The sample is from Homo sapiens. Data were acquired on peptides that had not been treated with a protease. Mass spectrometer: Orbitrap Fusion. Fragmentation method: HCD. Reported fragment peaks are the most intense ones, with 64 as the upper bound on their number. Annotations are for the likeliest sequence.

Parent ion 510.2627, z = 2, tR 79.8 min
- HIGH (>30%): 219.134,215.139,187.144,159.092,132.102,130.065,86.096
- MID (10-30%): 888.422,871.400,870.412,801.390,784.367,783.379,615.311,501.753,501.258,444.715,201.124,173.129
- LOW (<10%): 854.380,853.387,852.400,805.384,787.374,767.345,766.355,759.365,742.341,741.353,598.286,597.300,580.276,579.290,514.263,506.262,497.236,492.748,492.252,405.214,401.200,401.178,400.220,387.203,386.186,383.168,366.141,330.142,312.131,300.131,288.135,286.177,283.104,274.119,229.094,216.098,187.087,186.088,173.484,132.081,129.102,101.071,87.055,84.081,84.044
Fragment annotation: {"132.102": "y1 +L", "219.134": "y2 +S", "405.214": "y3 +W", "506.262": "y4 +T", "805.384": "y7 +ANN", "215.139": "b2 +TL", "286.177": "b3 +A", "400.220": "b4 +N", "514.263": "b5 +N", "615.311": "b6 +T", "801.390": "b7 +W", "888.422": "b8 +S", "201.124": "y2-H2O", "387.203": "y3-H2O", "787.374": "y7-H2O", "497.236": "b5-NH3", "597.300": "b6-H2O", "598.286": "b6-NH3", "783.379": "b7-H2O", "784.367": "b7-NH3", "870.412": "b8-H2O", "871.400": "b8-NH3", "187.144": "a2", "501.258": "precursor-H2O^2+", "501.753": "precursor-NH3^2+", "186.088": "internal AN", "216.098": "internal NT", "229.094": "internal NN", "274.119": "internal WS", "288.135": "internal TW", "300.131": "internal ANN", "312.131": "internal NNT-H2O", "330.142": "internal NNT", "401.178": "internal ANNT", "86.096": "imm L/I", "87.055": "imm N", "159.092": "imm W"}
Match: TLANNTWSL
ID confidence: 0.99
Next best: none
Calculated mass: 1018.5084 Da
Mass error: +2.4 ppm
Share of listed intensity explained: 76%
Bond coverage: 7 of 8
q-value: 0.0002
Protein: Protein virilizer homolog (VIRMA, Q69YN4)
Taxon: Homo sapiens
Observed mass: 1018.511 Da
Stretches of unproven order: T1-L2